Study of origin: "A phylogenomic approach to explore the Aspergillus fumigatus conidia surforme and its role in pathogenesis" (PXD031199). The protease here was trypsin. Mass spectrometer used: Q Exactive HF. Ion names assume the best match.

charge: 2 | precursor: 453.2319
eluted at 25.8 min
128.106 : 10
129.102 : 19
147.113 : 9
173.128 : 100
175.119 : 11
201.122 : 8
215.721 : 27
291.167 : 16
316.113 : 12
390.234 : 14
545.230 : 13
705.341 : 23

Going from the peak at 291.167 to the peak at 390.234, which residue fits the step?
Gap of 99.067 observed, consistent with residue mass 99.068 for valine (V).

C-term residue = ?
That is lysine (K).

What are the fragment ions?
147.113 y1 +K, 291.167 y3 +GS, 390.234 y4 +V, 705.341 y7 +ADE, 201.122 b2 +SI, 129.102 y1-H2O, 173.128 a2, 316.113 internal ADE

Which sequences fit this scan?
SIADEVGSK
Estimated probability: 0.98

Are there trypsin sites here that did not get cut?
Zero.

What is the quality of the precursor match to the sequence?
Calculated m/z 453.2324 implies an error of -1.0 ppm.

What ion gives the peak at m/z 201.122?
The ion b2 gives the peak at m/z 201.122; it corresponds to the first 2 residues (SI), charge 1+.